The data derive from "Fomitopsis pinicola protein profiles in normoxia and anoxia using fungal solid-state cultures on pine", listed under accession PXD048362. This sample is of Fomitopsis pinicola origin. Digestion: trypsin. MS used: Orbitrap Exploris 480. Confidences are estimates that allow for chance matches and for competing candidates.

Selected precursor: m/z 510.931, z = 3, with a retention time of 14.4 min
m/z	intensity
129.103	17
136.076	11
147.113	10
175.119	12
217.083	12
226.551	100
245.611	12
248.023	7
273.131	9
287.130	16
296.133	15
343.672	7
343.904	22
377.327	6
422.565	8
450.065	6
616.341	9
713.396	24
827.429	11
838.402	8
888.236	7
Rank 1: HGTGHTINPSAVPSR
Estimated confidence: 90%
Modifications: none
Molecular formula: C64H103N23O21
Monoisotopic mass: 1529.7699 Da
Explained intensity: 32%
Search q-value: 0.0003
Source protein: S-methyl-5'-thioadenosine phosphorylase (FOMPIDRAFT_1163698, S8E3Q6)
Residues: 60-74
Precursor neutral mass: 1529.771 Da
Fragment annotation:
175.119 y1
245.611 b5²⁺
287.130 b6-H2O²⁺
296.133 b3
343.672 b7-H2O²⁺
616.341 y6
713.396 y7
827.429 y8